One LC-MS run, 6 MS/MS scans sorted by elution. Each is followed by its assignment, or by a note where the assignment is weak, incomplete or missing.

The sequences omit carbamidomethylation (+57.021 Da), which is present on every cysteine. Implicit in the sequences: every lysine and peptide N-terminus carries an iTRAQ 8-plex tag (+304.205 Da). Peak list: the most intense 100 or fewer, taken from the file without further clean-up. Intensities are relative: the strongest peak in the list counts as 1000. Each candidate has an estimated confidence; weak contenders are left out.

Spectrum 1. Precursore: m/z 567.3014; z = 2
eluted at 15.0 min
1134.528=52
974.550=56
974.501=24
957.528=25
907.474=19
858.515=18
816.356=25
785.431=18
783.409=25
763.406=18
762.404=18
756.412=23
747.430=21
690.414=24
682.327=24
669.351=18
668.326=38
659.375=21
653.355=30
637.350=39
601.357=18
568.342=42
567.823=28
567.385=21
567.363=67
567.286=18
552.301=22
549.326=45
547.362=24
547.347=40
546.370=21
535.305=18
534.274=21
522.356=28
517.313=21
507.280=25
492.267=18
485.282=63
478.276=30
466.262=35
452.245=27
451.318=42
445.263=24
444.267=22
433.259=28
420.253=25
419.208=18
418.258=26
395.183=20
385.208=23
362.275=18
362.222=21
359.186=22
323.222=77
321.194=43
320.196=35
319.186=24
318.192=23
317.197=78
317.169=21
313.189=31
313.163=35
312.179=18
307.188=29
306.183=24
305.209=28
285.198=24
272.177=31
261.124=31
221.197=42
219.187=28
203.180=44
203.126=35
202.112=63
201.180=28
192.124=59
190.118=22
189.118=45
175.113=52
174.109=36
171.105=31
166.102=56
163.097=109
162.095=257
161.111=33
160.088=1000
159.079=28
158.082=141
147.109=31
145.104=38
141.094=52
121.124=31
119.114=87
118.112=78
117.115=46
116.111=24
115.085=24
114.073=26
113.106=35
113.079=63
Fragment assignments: no ion series assigned
Peptide candidates: unidentified

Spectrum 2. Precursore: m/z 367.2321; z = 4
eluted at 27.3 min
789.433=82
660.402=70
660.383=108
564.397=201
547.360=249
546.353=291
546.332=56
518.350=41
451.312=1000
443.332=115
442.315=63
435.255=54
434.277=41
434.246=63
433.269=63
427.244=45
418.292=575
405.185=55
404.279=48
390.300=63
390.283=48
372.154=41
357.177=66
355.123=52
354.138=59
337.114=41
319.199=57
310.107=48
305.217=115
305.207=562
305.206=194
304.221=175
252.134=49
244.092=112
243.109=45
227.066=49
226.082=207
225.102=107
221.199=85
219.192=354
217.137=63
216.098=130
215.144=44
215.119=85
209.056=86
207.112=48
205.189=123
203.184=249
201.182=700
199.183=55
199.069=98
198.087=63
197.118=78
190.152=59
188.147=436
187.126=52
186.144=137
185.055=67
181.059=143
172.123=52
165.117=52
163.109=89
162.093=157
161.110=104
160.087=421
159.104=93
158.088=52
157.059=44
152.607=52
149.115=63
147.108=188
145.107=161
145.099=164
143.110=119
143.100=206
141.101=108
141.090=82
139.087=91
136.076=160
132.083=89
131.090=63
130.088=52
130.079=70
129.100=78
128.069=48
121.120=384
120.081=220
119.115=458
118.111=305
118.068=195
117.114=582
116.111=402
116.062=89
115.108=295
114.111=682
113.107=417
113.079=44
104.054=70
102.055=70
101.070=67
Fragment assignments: immonium Q (101.07) | immonium E (102.06) | reporter (113.11) | reporter (114.11) | reporter (115.11) | reporter (116.11) | reporter (117.11) | reporter (118.11) | reporter (119.12) | reporter (121.12) | a1 (390.30) | b1 (418.29) | y1 (451.31) | a2 (518.35) | b2 (546.35) | y2 (564.40) | b3 (660.40) | b4 (789.43)
Peptide candidates: {"LQNEILK": "85%", "other": "15%"}
PTMs: only the fixed ones | Share of listed intensity explained: 38%

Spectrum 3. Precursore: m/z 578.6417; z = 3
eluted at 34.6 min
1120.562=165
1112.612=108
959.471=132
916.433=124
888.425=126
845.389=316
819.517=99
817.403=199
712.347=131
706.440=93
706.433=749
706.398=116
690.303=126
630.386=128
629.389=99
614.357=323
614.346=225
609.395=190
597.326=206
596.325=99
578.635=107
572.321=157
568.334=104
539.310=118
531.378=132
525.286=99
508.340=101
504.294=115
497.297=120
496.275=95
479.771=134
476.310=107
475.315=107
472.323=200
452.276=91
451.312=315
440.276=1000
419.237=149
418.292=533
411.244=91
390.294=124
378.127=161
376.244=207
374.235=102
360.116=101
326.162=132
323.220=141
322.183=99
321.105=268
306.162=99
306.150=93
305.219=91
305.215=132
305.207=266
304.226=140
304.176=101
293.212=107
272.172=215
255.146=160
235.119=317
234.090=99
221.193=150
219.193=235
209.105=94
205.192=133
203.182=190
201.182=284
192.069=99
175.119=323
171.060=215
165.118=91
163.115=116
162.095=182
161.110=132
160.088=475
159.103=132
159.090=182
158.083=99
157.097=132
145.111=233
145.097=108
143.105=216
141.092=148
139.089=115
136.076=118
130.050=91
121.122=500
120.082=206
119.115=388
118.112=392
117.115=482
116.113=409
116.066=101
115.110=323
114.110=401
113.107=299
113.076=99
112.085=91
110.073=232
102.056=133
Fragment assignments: immonium E (102.06) | immonium R-NH3 (112.09) | reporter (113.11) | reporter (114.11) | reporter (115.11) | reporter (116.11) | reporter (117.12) | reporter (118.11) | reporter (119.12) | reporter (121.12) | immonium W (159.09) | y1 (175.12) | y2-NH3 (255.15) | y2 (272.17) | tag ion (305.22) | a1 (390.29) | y3-NH3 (411.24) | b1 (418.29) | b2 (531.38) | y4-NH3 (597.33) | y4 (614.36) | y5-NH3 (712.35) | y7 (959.47) | b7 (1120.56)
Peptide candidates: {"LIEDTEDWRPR": "60%", "other": "40%"}

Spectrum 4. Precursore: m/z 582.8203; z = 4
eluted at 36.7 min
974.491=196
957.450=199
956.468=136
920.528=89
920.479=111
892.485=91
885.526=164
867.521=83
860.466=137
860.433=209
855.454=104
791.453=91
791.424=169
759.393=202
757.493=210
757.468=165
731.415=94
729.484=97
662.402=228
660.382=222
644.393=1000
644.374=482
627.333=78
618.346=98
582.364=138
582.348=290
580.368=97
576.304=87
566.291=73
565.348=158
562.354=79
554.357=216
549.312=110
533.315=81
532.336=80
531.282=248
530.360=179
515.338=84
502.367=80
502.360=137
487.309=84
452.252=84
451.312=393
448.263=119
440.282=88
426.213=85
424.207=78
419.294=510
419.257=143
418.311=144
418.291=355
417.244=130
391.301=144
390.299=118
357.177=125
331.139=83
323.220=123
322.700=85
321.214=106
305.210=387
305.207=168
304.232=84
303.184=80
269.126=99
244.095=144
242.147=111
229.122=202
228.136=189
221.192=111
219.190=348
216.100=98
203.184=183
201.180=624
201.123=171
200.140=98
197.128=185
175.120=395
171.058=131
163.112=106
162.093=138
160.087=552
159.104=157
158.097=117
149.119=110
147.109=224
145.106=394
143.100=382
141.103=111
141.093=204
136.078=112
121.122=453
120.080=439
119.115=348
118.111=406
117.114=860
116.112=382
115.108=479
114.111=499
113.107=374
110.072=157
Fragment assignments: no ion series assigned
Peptide candidates: no reliable match

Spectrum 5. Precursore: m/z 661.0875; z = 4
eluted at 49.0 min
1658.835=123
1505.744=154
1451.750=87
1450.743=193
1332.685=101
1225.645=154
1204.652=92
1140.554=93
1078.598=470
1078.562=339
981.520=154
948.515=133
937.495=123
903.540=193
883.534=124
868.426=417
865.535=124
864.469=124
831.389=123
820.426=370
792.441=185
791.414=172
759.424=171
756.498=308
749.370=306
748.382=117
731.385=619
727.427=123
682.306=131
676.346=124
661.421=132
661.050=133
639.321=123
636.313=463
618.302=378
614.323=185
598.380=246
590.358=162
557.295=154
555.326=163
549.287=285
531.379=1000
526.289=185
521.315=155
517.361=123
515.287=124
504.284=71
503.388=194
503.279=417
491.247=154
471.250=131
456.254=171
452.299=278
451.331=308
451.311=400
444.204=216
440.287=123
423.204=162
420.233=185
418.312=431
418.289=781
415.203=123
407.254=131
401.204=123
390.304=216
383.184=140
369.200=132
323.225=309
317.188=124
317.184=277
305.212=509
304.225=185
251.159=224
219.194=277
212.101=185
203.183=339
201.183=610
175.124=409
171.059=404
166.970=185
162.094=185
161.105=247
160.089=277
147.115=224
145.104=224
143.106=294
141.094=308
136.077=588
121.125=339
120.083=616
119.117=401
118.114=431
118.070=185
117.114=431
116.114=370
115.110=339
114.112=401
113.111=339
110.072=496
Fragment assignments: immonium H (110.07) | reporter (113.11) | reporter (114.11) | reporter (115.11) | reporter (116.11) | reporter (117.11) | reporter (118.11) | reporter (119.12) | immonium Y (136.08) | tag ion (305.21) | b1 (420.23) | y1 (451.31) | b2 (549.29) | y2 (598.38) | b3-H2O (618.30) | b3 (636.31) | y3 (727.43) | b4-H2O (731.39) | y9++ (748.38) | b5 (820.43) | y4 (864.47) | y10 (1658.84)
Peptide candidates: {"DESLAYYIENQFHEFK": "95%"}
PTMs: only the fixed ones | Share of listed intensity explained: 30%

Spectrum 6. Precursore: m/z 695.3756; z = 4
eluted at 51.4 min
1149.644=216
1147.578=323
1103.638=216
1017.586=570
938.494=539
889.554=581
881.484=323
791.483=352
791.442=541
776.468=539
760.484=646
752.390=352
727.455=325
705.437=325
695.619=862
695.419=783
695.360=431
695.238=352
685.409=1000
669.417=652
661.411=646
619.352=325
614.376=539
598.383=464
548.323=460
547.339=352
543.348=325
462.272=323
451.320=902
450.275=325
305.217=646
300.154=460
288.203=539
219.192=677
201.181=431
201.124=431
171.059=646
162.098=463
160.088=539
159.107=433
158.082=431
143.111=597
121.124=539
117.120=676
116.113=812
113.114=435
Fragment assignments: no ion series assigned
Peptide candidates: no confident match

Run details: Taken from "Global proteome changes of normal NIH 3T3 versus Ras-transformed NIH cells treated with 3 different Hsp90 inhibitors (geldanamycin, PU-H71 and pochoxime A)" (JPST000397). Material from Mus musculus was analysed. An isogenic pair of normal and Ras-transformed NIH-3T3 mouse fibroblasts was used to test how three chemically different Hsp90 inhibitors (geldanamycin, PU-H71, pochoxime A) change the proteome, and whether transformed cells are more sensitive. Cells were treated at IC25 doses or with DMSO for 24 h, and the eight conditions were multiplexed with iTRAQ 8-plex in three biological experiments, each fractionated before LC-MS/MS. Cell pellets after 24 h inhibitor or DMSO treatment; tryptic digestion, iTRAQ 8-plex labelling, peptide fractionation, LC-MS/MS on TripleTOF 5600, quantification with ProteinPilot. Recorded for this sample: material: cultured fibroblast cells; time: 24 h treatment; medium: DMEM with 10% fetal bovine serum; mixed in run: normal NIH-3T3 and Ras-transformed NIH-3T3 cells treated with vehicle (DMSO), geldanamycin, PU-H71 or pochoxime A. Cleavage enzyme: trypsin. For these measurements the instrument was TripleTOF 5600.